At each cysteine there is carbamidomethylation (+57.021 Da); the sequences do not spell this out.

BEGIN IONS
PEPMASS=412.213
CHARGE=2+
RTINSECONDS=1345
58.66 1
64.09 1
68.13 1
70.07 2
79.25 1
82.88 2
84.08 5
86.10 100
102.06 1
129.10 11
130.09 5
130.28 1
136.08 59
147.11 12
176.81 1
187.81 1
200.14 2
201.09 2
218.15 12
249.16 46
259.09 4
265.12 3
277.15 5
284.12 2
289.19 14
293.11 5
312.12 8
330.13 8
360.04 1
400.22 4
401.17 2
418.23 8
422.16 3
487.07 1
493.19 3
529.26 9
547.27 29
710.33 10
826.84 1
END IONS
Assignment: LYEEAAK, almost certain, 99%
Chemical formula: C37H58N8O13
From protein: Chaperone protein DnaK (dnaK, A0ABN3ZBE7)
Neutral mass: 822.411 Da
Residues the ladder does not order: none
Interpreted peaks:
147.11  y1+
218.15  y2+
289.19  y3+
418.23  y4+
547.27  y5+
710.33  y6+
277.15  b2+
129.10  y1-H2O+
130.09  y1-NH3+
200.14  y2-H2O+
400.22  y4-H2O+
529.26  y5-H2O+
249.16  a2+
201.09  internal EA
259.09  internal EE
265.12  internal YE-CO
293.11  internal YE
312.12  internal EEA-H2O
330.13  internal EEA
401.17  internal EEAA
422.16  internal YEE
493.19  internal YEEA
84.08  immonium K-NH3
86.10  immonium L/I
102.06  immonium E
136.08  immonium Y

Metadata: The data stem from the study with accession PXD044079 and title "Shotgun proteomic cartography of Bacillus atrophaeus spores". The biological material was derived from Bacillus atrophaeus ATCC 9372. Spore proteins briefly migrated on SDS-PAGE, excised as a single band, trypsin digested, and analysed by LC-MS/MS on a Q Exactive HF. Sample details: strain: ATCC 9372; material: spores; extract: SDS-PAGE single band, trypsin digest. Protein cleavage by trypsin. These spectra were measured on Q Exactive HF.